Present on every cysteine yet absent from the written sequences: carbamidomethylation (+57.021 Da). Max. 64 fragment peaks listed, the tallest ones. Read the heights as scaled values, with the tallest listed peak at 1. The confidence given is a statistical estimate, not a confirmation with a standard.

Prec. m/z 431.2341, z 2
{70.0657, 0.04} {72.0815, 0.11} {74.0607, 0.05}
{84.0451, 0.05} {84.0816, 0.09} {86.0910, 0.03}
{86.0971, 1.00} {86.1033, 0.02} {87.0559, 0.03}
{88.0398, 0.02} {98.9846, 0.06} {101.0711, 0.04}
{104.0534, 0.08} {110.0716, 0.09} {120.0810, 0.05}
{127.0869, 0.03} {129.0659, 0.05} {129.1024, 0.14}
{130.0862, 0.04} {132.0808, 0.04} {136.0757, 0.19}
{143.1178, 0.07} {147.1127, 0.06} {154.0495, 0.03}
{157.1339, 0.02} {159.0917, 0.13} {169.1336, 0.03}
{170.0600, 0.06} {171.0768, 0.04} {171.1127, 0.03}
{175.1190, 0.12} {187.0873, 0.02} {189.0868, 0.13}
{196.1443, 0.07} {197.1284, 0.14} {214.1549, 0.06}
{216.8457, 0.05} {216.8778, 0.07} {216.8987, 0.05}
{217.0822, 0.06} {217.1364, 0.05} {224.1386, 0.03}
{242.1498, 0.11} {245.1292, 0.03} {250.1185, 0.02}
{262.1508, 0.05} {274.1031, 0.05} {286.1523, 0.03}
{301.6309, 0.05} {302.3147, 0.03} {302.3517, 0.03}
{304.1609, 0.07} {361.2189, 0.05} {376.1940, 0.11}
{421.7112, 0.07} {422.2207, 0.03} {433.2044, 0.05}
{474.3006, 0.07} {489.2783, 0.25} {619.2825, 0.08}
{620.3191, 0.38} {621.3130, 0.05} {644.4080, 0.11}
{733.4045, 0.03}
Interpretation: AGIMLNSR
Reliability: 99%
Elemental formula: C35H64N12O11S | Bonds covered: 6 of 7 | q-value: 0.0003
Peaks accounted for:
86.0971 → immonium L/I
620.3191 → y5
489.2783 → y4
175.1190 → y1
376.1940 → y3
242.1498 → b3
104.0534 → immonium M
143.1178 → GI-CO internal
214.1549 → a3
129.0659 → b2
262.1508 → y2
101.0711 → a2
87.0559 → immonium N
171.1127 → GI internal
224.1386 → b3-H2O
733.4045 → y6

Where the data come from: Material from Giardia duodenalis assemblage B was analysed. Recorded for this sample: strain: WBC6; material: trophozoites; genotype: wild type (untransfected); medium: modified TYI-S-33. Protein digestion was performed with trypsin. The instrument in this experiment was Q Exactive HF; ions were fragmented by HCD.